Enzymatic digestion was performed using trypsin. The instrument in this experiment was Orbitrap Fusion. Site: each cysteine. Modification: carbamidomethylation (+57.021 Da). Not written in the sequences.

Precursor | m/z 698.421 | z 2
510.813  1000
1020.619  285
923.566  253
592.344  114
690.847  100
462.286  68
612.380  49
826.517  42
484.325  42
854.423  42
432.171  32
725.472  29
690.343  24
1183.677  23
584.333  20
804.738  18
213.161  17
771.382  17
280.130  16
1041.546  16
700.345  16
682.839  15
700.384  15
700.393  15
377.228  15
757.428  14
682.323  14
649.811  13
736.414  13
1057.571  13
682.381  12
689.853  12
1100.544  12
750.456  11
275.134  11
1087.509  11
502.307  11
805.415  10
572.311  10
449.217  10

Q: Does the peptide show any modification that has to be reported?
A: The answer is no.

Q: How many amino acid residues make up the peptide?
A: Residue count: 12.

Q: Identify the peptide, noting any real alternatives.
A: VLYPPTIQPVLR - confident

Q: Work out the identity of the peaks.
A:
484.325: y4
612.380: y5
725.472: y6
826.517: y7
923.566: y8
462.286: y8 2+
1020.619: y9
510.813: y9 2+
1183.677: y10
592.344: y10 2+
213.161: b2
502.307: y9-NH3 2+

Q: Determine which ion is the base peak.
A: For m/z 510.813, the assignment is y9 2+: the last 9 residues (PPTIQPVLR), charge 2+.

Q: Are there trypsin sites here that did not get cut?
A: No missed sites.

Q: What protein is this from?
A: Aspartate kinase (SAMN02927916_1354, A0ABY0LHA0, Flavobacterium anhuiense), residues 263 to 274; it is shared, with other genes numbering 2.

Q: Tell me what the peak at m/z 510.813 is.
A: The signal at m/z 510.813 is annotated y9 2+: the last 9 residues (PPTIQPVLR), charge 2+.